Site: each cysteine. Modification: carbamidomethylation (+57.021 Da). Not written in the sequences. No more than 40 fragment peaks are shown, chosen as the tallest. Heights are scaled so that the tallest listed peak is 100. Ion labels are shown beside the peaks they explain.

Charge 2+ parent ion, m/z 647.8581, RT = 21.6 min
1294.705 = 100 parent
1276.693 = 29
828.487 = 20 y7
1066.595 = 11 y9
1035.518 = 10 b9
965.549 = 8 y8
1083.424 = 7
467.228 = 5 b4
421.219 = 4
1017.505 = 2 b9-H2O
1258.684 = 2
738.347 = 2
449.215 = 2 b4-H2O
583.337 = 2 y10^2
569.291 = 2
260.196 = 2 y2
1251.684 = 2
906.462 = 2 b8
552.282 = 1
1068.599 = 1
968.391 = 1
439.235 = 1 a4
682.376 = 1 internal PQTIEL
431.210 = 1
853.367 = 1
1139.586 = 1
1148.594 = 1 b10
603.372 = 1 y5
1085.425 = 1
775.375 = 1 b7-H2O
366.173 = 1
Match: EVTHPQTIELK
Estimated probability: 99%
Modifications: none
Calculated monoisotopic mass: 1293.6929 Da
Mass error: +6.8 ppm
Explained intensity: 74%
Backbone bonds with an ion: 8 of 10
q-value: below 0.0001
Precursor neutral mass: 1293.702 Da
Residues the ladder does not order: P5-Q6, T7-I8

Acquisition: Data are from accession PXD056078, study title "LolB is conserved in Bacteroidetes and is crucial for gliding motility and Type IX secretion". The sample analysed here came from Flavobacterium johnsoniae. Cleavage enzyme: trypsin. Spectra from timsTOF Pro.